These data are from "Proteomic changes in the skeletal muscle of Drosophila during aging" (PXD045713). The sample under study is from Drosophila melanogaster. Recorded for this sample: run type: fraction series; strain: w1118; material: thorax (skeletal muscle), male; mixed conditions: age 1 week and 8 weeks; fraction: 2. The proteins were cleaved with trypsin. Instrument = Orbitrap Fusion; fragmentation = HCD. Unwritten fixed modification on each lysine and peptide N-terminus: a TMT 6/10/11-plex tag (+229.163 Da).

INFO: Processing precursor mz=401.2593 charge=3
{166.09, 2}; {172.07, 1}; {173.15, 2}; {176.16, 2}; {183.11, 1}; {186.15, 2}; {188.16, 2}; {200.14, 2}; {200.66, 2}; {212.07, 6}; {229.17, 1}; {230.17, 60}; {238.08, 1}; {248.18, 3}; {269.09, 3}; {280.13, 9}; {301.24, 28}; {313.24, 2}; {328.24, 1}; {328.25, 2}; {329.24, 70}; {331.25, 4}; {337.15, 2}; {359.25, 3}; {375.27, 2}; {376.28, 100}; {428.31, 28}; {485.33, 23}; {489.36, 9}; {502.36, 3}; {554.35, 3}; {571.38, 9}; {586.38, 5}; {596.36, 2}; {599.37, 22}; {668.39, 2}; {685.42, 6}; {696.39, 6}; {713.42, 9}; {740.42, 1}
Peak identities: 172.07 int(GN), 230.17 tag ion, 301.24 a1, 329.24 b1, 359.25 y1-NH3, 376.28 y1, 428.31 b2, 485.33 b3, 489.36 y2, 571.38 a4, 586.38 y3-NH3, 599.37 b4, 685.42 a5, 696.39 b5-NH3, 713.42 b5
Proposed sequence: VVGNNLK (prob. 99%)
Theoretical neutral mass: 1200.7596 Da | Precursor mass error: -2.9 ppm | Matched intensity: 86% | Bond coverage: 6 of 6 | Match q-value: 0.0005